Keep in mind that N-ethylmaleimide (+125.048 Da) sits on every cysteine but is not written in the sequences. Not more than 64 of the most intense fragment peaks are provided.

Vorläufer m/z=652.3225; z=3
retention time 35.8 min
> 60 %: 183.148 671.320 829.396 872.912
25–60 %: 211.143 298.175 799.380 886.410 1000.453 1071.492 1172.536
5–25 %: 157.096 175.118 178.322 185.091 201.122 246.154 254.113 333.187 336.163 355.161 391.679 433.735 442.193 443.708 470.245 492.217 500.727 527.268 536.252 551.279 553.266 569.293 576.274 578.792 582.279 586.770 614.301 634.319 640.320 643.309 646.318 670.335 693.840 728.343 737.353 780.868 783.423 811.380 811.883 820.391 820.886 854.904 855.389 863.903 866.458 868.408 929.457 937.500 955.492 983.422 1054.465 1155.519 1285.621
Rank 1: PLSPSSTLTANSQGSGHSAR (99%)
Modified residues: none
Precursor mass error: -2.4 ppm
Explained intensity: 93%
Bond coverage: 19 of 19
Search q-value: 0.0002
Peptide ends: one end was not made by the enzyme
Order taken from the database: none
Peak annotations:
y1 175.118
y2 246.154
y3 333.187
y4 470.245
y5 527.268
y6 614.301
y7 671.320
y7^2 336.163
y8 799.380
y9 886.410
y9^2 443.708
y10 1000.453
y10^2 500.727
y11 1071.492
y11^2 536.252
y12 1172.536
y12^2 586.770
y13 1285.621
y13^2 643.309
y14^2 693.840
y15^2 737.353
y16^2 780.868
y17^2 829.396
y17^3 553.266
y18^2 872.912
y18^3 582.279
y19^2 929.457
b2 211.143
b3 298.175
b6 569.293
b7 670.335
b8 783.423
b10 955.492
b17^2 811.883
y8-17^2 391.679
y9-18 868.408
y10-17 983.422
y10-17^2 492.217
y11-17 1054.465
y12-17 1155.519
y13-18^2 634.319
y15-18^2 728.343
y17-18^2 820.391
y17-17^2 820.886
y18-18^2 863.903
b6-18 551.279
b9-18 866.458
b10-18 937.500
a2 183.148
precursor-18^3 646.318
internal SP-28 157.096
internal SP 185.091
internal LS 201.122

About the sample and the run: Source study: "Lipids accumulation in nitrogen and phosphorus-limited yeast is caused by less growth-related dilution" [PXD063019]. Organisms in this study: Yarrowia lipolytica and Rhodotorula toruloides. The sample: strain: IFO0880; material: cells; method: label-free data-dependent acquisition, Orbitrap Fusion Lumos. Protein cleavage by trypsin. Frag. method: HCD.